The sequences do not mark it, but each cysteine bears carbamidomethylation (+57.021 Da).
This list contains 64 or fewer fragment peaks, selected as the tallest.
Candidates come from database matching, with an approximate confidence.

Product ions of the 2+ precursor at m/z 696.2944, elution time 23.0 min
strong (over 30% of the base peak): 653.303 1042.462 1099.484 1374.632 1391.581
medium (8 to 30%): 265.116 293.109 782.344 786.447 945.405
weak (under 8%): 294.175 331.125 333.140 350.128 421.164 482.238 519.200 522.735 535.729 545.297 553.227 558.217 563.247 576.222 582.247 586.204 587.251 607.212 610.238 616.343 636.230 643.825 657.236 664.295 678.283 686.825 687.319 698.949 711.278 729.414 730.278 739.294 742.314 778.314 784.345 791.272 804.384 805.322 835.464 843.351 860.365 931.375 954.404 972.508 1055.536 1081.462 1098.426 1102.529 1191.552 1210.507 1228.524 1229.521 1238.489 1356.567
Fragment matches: {"265.116": "a2", "293.109": "b2", "294.175": "y2", "350.128": "b3", "482.238": "y4", "610.238": "b5", "653.303": "y6", "739.294": "b6", "778.314": "b7-H2O", "782.344": "y7", "945.405": "y8", "1042.462": "y9", "1081.462": "y10-H2O", "1098.426": "b10", "1099.484": "y10", "1210.507": "y11-H2O", "1228.524": "y11", "1391.581": "prec"}
ID: YEGPYEGNGMFK (very high, 99%)
PTMs: none
Elemental formula: C63H86N14O20S
Theoretical neutral mass: 1390.5864 Da
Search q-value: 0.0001
Organism: Periconia digitata

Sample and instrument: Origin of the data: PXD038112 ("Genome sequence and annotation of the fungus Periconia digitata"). Species: Periconia digitata. Conditions of this sample: strain: Y3 (CNCM I-4278); material: mycelium. Cleavage enzyme: trypsin. Measurements were performed with timsTOF Pro as the instrument.